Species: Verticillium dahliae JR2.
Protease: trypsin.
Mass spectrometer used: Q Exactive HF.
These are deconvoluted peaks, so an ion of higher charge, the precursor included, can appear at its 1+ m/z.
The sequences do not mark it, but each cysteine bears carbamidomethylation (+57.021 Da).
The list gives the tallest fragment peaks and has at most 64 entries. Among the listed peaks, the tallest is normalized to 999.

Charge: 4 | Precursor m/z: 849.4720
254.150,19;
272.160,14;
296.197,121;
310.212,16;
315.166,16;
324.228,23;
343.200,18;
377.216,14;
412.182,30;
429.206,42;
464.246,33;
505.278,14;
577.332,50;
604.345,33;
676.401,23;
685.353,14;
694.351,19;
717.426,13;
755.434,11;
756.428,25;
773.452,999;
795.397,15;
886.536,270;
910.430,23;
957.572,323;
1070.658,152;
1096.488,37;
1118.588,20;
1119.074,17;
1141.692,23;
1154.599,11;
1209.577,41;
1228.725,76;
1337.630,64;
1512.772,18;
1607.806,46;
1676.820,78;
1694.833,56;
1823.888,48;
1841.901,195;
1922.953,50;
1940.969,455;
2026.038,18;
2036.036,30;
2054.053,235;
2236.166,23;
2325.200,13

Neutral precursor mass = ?
Neutral mass = 4 × (m/z − 1.00728) = 3393.859 Da.

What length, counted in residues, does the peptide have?
33 amino acid residues.

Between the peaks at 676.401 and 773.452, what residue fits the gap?
Gap of 97.051 observed, consistent with residue mass 97.053 for proline (P).

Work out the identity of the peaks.
377.216 [y3]; 464.246 [y4]; 577.332 [y5]; 676.401 [y6]; 773.452 [y7]; 886.536 [y8]; 957.572 [y9]; 1070.658 [y10]; 1141.692 [y11]; 1228.725 [y12]; 315.166 [b3]; 429.206 [b4]; 694.351 [b7]; 795.397 [b8]; 910.430 [b9]; 1096.488 [b11]; 1209.577 [b12]; 1337.630 [b13]; 1607.806 [b16]; 1694.833 [b17]; 1841.901 [b18]; 1940.969 [b19]; 2054.053 [b20]; 685.353 [b20^3]; 2325.200 [b23]; 755.434 [y7-H2O]; 756.428 [y7-NH3]; 412.182 [b4-NH3]; 1676.820 [b17-H2O]; 1823.888 [b18-H2O]; 1922.953 [b19-H2O]; 2036.036 [b20-H2O]; 2236.166 [b22-H2O]; 1118.588 [b22-H2O^2]; 1119.074 [b22-NH3^2]; 1154.599 [b23-NH3^2]; 254.150 [int. LSA-H2O]; 272.160 [int. LSA]; 310.212 [int. IPV]; 343.200 [int. SALA]

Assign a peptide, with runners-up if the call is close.
KADNPPATDADLQKAASFVLLSALAIPVISTTR [99%]